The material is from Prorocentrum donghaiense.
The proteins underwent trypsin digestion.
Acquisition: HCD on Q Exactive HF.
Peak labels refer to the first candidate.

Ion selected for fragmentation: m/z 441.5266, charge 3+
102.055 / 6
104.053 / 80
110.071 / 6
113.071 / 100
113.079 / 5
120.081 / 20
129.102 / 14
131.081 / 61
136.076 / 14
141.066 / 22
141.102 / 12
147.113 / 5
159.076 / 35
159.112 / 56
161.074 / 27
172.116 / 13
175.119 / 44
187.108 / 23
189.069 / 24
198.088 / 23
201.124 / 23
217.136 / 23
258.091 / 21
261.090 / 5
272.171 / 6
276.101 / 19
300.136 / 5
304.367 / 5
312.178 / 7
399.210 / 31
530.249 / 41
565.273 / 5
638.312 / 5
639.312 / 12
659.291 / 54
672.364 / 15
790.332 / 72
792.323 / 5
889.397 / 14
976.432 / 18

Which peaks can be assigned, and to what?
Imm-E = 102.055, Imm-M = 104.053, Imm-H = 110.071, a(2) = 131.081, b(2)-H2O = 141.066, b(2) = 159.076, internal SV-CO = 159.112, internal GM-CO = 161.074, y(1) = 175.119, internal SV = 187.108, internal GM = 189.069, b(3)-H2O = 198.088, internal GMS-H2O = 258.091, internal ME = 261.090, internal GMS = 276.101, y(2) = 312.178, y(3) = 399.210, y(4) = 530.249, y(5) = 659.291, y(6) = 790.332, y(7) = 889.397, y(8) = 976.432

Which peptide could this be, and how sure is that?
#1 GTGMSVMEMSHR (confident)